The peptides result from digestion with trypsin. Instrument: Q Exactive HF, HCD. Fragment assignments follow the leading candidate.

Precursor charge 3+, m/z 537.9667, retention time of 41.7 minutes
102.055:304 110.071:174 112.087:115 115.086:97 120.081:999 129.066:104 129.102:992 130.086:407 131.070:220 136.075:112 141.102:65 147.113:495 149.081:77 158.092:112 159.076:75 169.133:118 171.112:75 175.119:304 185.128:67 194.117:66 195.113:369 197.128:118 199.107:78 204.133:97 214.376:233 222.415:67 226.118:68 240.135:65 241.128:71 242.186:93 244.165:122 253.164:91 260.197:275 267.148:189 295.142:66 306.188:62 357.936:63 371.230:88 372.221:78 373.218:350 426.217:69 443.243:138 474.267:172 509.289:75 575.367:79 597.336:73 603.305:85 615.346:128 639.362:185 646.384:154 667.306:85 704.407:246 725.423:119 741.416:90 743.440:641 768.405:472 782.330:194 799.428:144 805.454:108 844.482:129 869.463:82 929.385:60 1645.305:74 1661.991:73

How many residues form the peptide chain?
Residue count: 15.

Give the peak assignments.
129.10 -> y1-18 | 743.44 -> y7 | 147.11 -> y1 | 130.09 -> y1-17 | 102.06 -> imm(E) | 260.20 -> y2 | 267.15 -> y5^2 | 646.38 -> y6 | 725.42 -> y7-18 | 242.19 -> y2-18 | 741.42 -> b7 | 371.23 -> internal-LEK | 869.46 -> b8 | 372.22 -> y7^2 | 185.13 -> b2

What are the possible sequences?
{"LALEKGEQPISADLK": "99%"}

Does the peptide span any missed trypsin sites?
Total missed: 1 (after K5).